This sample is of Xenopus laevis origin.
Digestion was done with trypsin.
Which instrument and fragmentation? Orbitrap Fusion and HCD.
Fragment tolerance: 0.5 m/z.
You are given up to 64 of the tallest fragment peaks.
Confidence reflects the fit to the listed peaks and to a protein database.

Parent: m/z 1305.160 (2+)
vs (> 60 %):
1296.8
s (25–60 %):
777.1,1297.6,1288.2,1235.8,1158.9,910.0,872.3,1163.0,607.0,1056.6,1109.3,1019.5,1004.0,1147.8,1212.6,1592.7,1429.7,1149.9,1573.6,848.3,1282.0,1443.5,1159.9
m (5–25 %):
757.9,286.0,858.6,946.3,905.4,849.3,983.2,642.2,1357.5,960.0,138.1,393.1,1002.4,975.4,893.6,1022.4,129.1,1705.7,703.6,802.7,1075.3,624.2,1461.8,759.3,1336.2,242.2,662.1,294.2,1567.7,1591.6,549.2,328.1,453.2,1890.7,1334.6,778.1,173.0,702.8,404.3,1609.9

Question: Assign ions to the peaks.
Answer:
a2 or y1-18 129.1
b3 286.0
y2 294.2
y3 393.1
y5 549.2
b6-18 624.2
b6 642.2
y8-18 759.3
y8 777.1
y8 M+1 778.1
y9 848.3
b8 872.3
y10 905.4
b9-17 1002.4
b9 1019.5
b22^2 1109.3
b23^2 1158.9
y22^2 1163.0
b12-18 1357.5
y15 1461.8
b14-18 1573.6
b14 1591.6

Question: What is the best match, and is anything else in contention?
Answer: VGELKDDDFEKVSELGAGNGGVVFK (high)